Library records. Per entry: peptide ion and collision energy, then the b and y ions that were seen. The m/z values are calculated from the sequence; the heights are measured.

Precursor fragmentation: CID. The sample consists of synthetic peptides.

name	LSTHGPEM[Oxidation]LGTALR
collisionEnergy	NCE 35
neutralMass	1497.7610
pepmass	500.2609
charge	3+
#mz | Abundance | Ion
517.309 | 100 | y5
435.195 | 85 | b8²⁺
491.737 | 59 | b9²⁺
460.288 | 50 | y4
630.393 | 34 | y6
693.346 | 26 | y13²⁺
520.247 | 25 | b10²⁺
389.218 | 17 | y7²⁺
359.240 | 16 | y3
869.382 | 15 | b8
649.830 | 15 | y12²⁺
722.347 | 13 | b7
530.776 | 10 | y10²⁺
439.230 | 7 | b4
288.203 | 7 | y2
570.771 | 6 | b11²⁺
201.123 | 4 | b2
175.119 | 4 | y1
361.677 | 4 | b7²⁺
315.700 | 3 | y6²⁺
606.290 | 3 | b12²⁺
777.429 | 2 | y7
662.832 | 2 | b13²⁺
599.306 | 2 | y11²⁺
982.466 | 1 | b9
593.304 | 1 | b6
259.158 | 1 | y5²⁺
230.648 | 1 | y4²⁺
453.739 | 1 | y8²⁺
297.156 | 1 | b6²⁺
1039.488 | 1 | b10
496.251 | 1 | b5
302.171 | 1 | b3
502.266 | 1 | y9²⁺
1060.546 | 1 | y10
906.471 | 1 | y8
180.124 | 1 | y3²⁺
1211.573 | 1 | b12
1003.524 | 1 | y9
//

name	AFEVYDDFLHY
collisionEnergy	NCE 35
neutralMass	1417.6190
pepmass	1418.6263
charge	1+
#mz | Abundance | Ion
1237.552 | 100 | b10
1100.494 | 23 | b9
987.409 | 17 | b8
694.320 | 12 | y5
972.410 | 11 | y7
579.293 | 10 | y4
1071.478 | 10 | y8
809.346 | 9 | y6
840.341 | 5 | b7
725.314 | 5 | b6
1200.521 | 5 | y9
610.287 | 3 | b5
447.224 | 3 | b4
432.224 | 3 | y3
1347.589 | 1 | y10
//

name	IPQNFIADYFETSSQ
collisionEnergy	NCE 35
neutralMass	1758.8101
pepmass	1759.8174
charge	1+
#mz | Abundance | Ion
899.462 | 100 | b8
1338.636 | 89 | b11
1421.622 | 67 | y12
1209.594 | 48 | b10
1062.526 | 45 | b9
1646.733 | 43 | y14
1439.684 | 39 | b12
600.314 | 28 | b5
784.435 | 24 | b7
713.398 | 23 | b6
1613.748 | 21 | b14
1549.681 | 18 | y13
1526.716 | 18 | b13
861.362 | 10 | y7
1307.579 | 10 | y11
1047.427 | 9 | y9
1160.511 | 7 | y10
698.299 | 6 | y6
976.389 | 3 | y8
//

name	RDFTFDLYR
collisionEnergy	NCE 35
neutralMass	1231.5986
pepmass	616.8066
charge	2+
#mz | Abundance | Ion
782.347 | 100 | b6
451.266 | 89 | y3
1058.494 | 16 | b8
961.478 | 16 | y7
895.431 | 13 | b7
1076.505 | 9 | y8
272.135 | 6 | b2
814.409 | 4 | y6
713.362 | 3 | y5
667.320 | 3 | b5
175.119 | 2 | y1
566.293 | 2 | y4
338.182 | 2 | y2
520.251 | 2 | b4
419.204 | 1 | b3
391.677 | 1 | b6²⁺
357.184 | 1 | y5²⁺
481.243 | 1 | y7²⁺
283.650 | 1 | y4²⁺
//

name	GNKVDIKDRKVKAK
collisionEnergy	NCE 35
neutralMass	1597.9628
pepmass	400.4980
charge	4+
#mz | Abundance | Ion
362.577 | 100 | y9³⁺
514.262 | 32 | b5
476.640 | 4 | y12³⁺
422.772 | 4 | y7²⁺
486.819 | 3 | y8²⁺
365.258 | 2 | y6²⁺
433.942 | 2 | y11³⁺
461.281 | 1 | b12³⁺
435.738 | 1 | b8²⁺
342.861 | 1 | b9³⁺
513.788 | 1 | b9²⁺
300.167 | 1 | b3
324.882 | 1 | y8³⁺
243.841 | 1 | y6³⁺
650.409 | 1 | y11²⁺
282.184 | 1 | y7³⁺
600.875 | 1 | y10²⁺
627.346 | 1 | b6
627.370 | 1 | b11²⁺
172.072 | 1 | b2
543.361 | 1 | y9²⁺
257.635 | 1 | b5²⁺
577.836 | 1 | b10²⁺
346.245 | 1 | y3
200.121 | 1 | b4²⁺
147.113 | 1 | y1
445.313 | 1 | y4
418.582 | 1 | b11³⁺
573.408 | 1 | y5
218.150 | 1 | y2
385.560 | 1 | b10³⁺
870.468 | 1 | b8
287.208 | 1 | y5²⁺
314.177 | 1 | b6²⁺
223.160 | 1 | y4²⁺
729.509 | 1 | y6
755.441 | 1 | b7
399.235 | 1 | b4
844.536 | 1 | y7
691.417 | 1 | b12²⁺
//

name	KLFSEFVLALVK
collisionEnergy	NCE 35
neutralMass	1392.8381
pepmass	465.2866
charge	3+
#mz | Abundance | Ion
543.386 | 100 | y5
426.237 | 58 | b7²⁺
752.398 | 54 | b6
430.302 | 48 | y4
605.329 | 39 | b5
395.265 | 39 | y7²⁺
642.455 | 34 | y6
321.731 | 26 | y6²⁺
272.197 | 26 | y5²⁺
851.466 | 23 | b7
482.779 | 19 | b8²⁺
624.374 | 18 | b11²⁺
359.265 | 17 | y3
518.297 | 16 | b9²⁺
574.839 | 15 | b10²⁺
376.703 | 15 | b6²⁺
789.523 | 8 | y7
246.181 | 8 | y2
389.255 | 6 | b3
147.113 | 3 | y1
576.837 | 2 | y10²⁺
303.168 | 2 | b5²⁺
242.186 | 2 | b2
633.379 | 2 | y11²⁺
503.303 | 2 | y9²⁺
1035.587 | 1 | b9
476.287 | 1 | b4
964.550 | 1 | b8
1148.671 | 1 | b10
215.655 | 1 | y4²⁺
1005.598 | 1 | y9
180.136 | 1 | y3²⁺
918.566 | 1 | y8
195.131 | 1 | b3²⁺
//

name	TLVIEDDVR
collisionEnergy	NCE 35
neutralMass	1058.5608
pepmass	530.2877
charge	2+
#mz | Abundance | Ion
845.436 | 100 | y7
746.368 | 84 | y6
633.284 | 49 | y5
215.139 | 36 | b2
314.207 | 30 | b3
427.292 | 21 | b4
423.222 | 20 | y7²⁺
504.241 | 18 | y4
274.187 | 12 | y2
786.388 | 11 | b7
479.764 | 7 | y8²⁺
175.119 | 6 | y1
671.361 | 6 | b6
389.214 | 6 | y3
556.334 | 6 | b5
885.456 | 5 | b8
317.146 | 4 | y5²⁺
958.520 | 1 | y8
//

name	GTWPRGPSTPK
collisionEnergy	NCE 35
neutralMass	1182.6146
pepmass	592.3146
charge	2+
#mz | Abundance | Ion
940.464 | 100 | b9
839.416 | 62 | b8
839.473 | 62 | y8
513.280 | 57 | y9²⁺
244.166 | 54 | y2
420.212 | 30 | b8²⁺
420.240 | 30 | y8²⁺
563.804 | 22 | y10²⁺
519.262 | 7 | b10²⁺
586.320 | 6 | y6
345.156 | 5 | b3
345.213 | 5 | y3
1037.516 | 5 | b10
742.421 | 4 | y7
655.331 | 4 | b6
1025.553 | 4 | y9
598.310 | 3 | b5
529.298 | 3 | y5
752.384 | 3 | b7
328.169 | 3 | b6²⁺
442.208 | 2 | b4
432.245 | 2 | y4
376.696 | 1 | b7²⁺
265.153 | 1 | y5²⁺
159.076 | 1 | b2
//